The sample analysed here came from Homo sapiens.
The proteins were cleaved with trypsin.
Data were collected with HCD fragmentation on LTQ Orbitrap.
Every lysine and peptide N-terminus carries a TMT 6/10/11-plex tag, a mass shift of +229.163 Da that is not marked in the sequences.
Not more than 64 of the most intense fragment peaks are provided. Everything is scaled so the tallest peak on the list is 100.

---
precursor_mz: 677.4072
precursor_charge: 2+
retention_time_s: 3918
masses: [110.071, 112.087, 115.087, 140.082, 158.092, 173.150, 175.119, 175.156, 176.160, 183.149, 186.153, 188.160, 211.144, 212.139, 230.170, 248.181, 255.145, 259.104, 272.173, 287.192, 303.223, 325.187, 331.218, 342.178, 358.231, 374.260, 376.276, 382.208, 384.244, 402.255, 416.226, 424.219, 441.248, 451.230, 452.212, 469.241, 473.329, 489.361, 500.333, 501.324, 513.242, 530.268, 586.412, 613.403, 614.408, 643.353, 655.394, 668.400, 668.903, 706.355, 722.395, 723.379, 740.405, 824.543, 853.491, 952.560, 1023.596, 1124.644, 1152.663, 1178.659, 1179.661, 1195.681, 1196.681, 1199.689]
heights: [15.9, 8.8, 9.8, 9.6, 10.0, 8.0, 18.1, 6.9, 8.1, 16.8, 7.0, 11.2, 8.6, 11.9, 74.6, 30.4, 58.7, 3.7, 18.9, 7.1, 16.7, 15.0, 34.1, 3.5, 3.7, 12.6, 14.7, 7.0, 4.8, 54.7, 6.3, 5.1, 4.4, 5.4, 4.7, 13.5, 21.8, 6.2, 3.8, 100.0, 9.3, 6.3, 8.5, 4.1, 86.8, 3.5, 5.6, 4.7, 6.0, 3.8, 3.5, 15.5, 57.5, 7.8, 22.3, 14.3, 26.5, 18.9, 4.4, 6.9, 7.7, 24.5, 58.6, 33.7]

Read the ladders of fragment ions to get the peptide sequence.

The precursor at m/z 677.4072, charge 2+, has a neutral mass of 1352.800 Da.

Start at 19.018 (water plus a proton) and follow the y series from the C-terminus:
y1 175.119: +156.101 = R
y2 272.173: +97.054 = P
y4 416.226: +144.053 = a gap (could be G + S, in either order)
y5 530.268: +114.042 = N
y6 643.353: +113.085 = L/I
y7 740.405: +97.052 = P
y8 853.491: +113.086 = L/I
y9 952.560: +99.069 = V
y10 1023.596: +71.036 = A
Remaining mass between the last y ion and MH+: 330.21 = T with the terminal +229.16

b ions, from the N-terminus, starting at a proton (1.007):
b1 331.218: +330.211 = T with the terminal +229.16
b2 402.255: +71.037 = A
b3 501.324: +99.069 = V
b4 614.408: +113.084 = L/I
b6 824.543: +210.135 = a gap (could be L/I + P, in either order)

What the steps support is TAVLPLN(144.053 Da)PR; they leave the rest open. Mass does not tell L from I, so L stands for either.

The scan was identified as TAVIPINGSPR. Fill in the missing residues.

144.053 Da is GS, whose residues add up to 144.053.
Whole peptide: calculated 1352.798 Da, measured 1352.800.

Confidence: high, 99%
Fragment ions: 175.12 [y1], 272.17 [y2], 416.23 [y4], 530.27 [y5], 643.35 [y6], 740.41 [y7], 853.49 [y8], 952.56 [y9], 1023.60 [y10], 331.22 [b1], 402.26 [b2], 501.32 [b3], 614.41 [b4], 824.54 [b6], 158.09 [y1-NH3], 255.15 [y2-NH3], 342.18 [y3-NH3], 513.24 [y5-NH3], 722.40 [y7-H2O], 723.38 [y7-NH3], 384.24 [b2-H2O], 303.22 [a1], 374.26 [a2], 473.33 [a3], 586.41 [a4], 668.40 [prec-H2O(2+)], 183.15 [int. IP-CO], 211.14 [int. IP], 259.10 [int. NGS], 325.19 [int. PIN], 382.21 [int. PING], 469.24 [int. PINGS], 112.09 [Imm-R-NH3], 230.17 [whole tag], 668.90 [prec-H2O(2+) M+1]